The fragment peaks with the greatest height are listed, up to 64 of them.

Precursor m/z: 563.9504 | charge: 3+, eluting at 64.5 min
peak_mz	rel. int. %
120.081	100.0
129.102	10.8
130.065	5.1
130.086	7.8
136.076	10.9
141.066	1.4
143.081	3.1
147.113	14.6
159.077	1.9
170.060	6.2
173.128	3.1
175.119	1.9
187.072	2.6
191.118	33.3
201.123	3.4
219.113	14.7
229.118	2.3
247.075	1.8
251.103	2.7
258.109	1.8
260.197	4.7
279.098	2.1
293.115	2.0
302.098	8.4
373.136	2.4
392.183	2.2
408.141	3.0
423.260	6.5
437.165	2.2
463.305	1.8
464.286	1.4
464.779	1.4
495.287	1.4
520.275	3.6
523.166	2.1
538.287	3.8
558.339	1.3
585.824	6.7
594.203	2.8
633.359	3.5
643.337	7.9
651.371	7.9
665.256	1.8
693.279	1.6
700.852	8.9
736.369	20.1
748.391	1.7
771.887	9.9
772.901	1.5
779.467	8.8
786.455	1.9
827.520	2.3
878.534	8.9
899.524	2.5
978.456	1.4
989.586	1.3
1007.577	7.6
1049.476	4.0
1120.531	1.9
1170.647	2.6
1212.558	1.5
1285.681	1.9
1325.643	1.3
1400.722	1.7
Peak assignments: 147.113 y(1), 260.197 y(2), 423.260 y(3), 538.287 y(4), 651.371 y(5), 779.467 y(6), 878.534 y(7), 1007.577 y(8), 1170.647 y(9), 585.824 y(9)++, 643.337 y(10)++, 700.852 y(11)++, 736.369 y(12)++, 771.887 y(13)++, 219.113 b(2), 129.102 y(1)-H2O, 130.086 y(1)-NH3, 520.275 y(4)-H2O, 633.359 y(5)-H2O, 495.287 y(8)-H2O++, 665.256 b(6)-H2O, 191.118 a(2), 143.081 internal-AA, 159.077 internal-AD-CO, 187.072 internal-AD, 201.123 internal-EV-CO, 229.118 internal-EV, 251.103 internal-DY-CO, 258.109 internal-AAD, 279.098 internal-DY, 293.115 internal-YE, 302.098 internal-ADD, 373.136 internal-AADD, 392.183 internal-YEV, 408.141 internal-DYE, 523.166 internal-DDYE, 120.081 immonium F, 136.076 immonium Y
Interpretation: FAADDYEVKLDYLK
Reliability: almost certain
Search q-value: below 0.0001
Neutral mass: 1688.829 Da
Stretches of unproven order: none

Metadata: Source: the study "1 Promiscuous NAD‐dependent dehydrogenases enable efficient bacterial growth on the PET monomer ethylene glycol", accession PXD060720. The sample material stems from Paracoccus denitrificans SD1. The study asks which enzymes let Paracoccus denitrificans grow on the PET monomer ethylene glycol. Label-free whole-cell proteomics compared cells grown on ethylene glycol with cells grown on glyoxylate, and also profiled laboratory-evolved strains grown on ethylene glycol. Cell pellets lysed in detergent with heat and sonication, reduced (TCEP), alkylated (iodoacetamide), SP3 cleanup and tryptic digest, C18 desalting; nanoLC C18 reversed-phase, Orbitrap, data-independent acquisition. Conditions of this sample: material: cells. The digest was prepared with trypsin. Precursors were fragmented using HCD; instrument: Orbitrap Exploris 480.